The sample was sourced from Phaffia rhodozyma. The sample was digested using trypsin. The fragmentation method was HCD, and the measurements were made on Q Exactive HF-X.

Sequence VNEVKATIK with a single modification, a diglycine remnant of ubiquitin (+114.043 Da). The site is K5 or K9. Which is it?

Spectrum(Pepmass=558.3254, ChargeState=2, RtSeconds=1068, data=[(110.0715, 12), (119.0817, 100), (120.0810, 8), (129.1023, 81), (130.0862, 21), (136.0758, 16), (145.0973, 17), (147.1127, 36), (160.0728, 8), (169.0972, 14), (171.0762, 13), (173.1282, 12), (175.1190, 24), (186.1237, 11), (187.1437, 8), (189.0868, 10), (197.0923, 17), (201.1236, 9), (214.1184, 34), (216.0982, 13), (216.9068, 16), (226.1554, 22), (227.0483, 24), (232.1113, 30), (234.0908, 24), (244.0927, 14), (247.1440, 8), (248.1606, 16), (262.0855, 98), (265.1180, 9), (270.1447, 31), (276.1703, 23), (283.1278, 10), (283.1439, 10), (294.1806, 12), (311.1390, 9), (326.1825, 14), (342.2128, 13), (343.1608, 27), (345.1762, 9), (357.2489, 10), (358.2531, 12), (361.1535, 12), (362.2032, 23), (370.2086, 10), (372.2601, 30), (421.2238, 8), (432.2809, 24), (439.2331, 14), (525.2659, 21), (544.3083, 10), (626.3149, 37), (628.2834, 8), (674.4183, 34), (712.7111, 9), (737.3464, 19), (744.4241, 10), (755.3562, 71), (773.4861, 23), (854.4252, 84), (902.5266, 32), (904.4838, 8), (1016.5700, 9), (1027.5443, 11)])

The location is K5: VNEVK[+114.0429]ATIK. Fits K5, not K9: y1 at 147.1127 and y4 at 432.2809.

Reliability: 99%
Ion assignments: 129.1023 [y1-H2O], 130.0862 [y1-NH3], 147.1127 [y1], 186.1237 [a2], 197.0923 [b2-NH3], 214.1184 [b2], 343.1608 [b3], 432.2809 [y4], 674.4183 [y5], 773.4861 [y6], 902.5266 [y7], 1016.5700 [y8]
Further peaks fit a co-eluting peptide: TC[+57.0215]VETYNTK, 2+, precursor 558.26. Ions: 248.1606 [y2], 262.0855 [b2], 361.1535 [b3], 362.2032 [y3], 525.2659 [y4], 626.3149 [y5], 755.3562 [y6], 854.4252 [y7]